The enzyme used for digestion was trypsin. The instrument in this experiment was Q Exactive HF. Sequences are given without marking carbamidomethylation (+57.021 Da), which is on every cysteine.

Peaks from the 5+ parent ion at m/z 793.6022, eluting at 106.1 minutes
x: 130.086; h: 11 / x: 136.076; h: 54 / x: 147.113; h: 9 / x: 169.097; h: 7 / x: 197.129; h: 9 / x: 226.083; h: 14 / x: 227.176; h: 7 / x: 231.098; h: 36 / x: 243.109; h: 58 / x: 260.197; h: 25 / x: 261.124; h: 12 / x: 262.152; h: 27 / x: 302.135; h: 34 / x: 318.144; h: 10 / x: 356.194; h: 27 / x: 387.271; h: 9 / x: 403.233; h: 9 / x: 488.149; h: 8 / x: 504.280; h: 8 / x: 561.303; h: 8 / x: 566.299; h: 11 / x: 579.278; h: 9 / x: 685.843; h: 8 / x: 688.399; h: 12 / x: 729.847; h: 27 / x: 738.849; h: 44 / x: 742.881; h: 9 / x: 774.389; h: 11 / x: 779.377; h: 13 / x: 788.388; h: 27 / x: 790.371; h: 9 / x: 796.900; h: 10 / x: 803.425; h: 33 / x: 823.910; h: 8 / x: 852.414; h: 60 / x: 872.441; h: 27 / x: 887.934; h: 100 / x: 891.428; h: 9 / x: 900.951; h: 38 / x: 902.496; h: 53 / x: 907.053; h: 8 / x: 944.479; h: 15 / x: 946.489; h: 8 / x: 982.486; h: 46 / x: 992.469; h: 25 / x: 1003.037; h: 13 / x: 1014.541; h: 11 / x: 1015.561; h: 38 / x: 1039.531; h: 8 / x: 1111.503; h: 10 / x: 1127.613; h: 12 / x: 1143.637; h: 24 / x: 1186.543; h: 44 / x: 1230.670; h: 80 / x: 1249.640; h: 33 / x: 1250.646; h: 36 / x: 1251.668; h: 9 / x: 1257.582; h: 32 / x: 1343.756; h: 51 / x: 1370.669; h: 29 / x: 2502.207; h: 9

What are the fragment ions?
130.086 [y1-NH3], 136.076 [Y immonium], 147.113 [y1], 227.176 [IL internal], 231.098 [b2], 260.197 [y2], 261.124 [PY internal], 302.135 [b3], 318.144 [YGP internal], 561.303 [y4], 685.843 [y13 2+], 729.847 [b13-H2O 2+], 738.849 [b13 2+], 779.377 [b14-H2O 2+], 788.388 [b14 2+], 790.371 [y7], 823.910 [y15 2+], 852.414 [b15 2+], 872.441 [y16 2+], 887.934 [b16 2+], 891.428 [y8], 900.951 [y17 2+], 944.479 [b17 2+], 982.486 [y18 2+], 992.469 [y9], 1111.503 [y10-H2O], 1186.543 [y11], 1257.582 [y12], 1370.669 [y13]

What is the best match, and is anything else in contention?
{"TEAIKDDRPEYASVQAILYGPYLLAGHTTGGDWDLK": "confident, 99%"}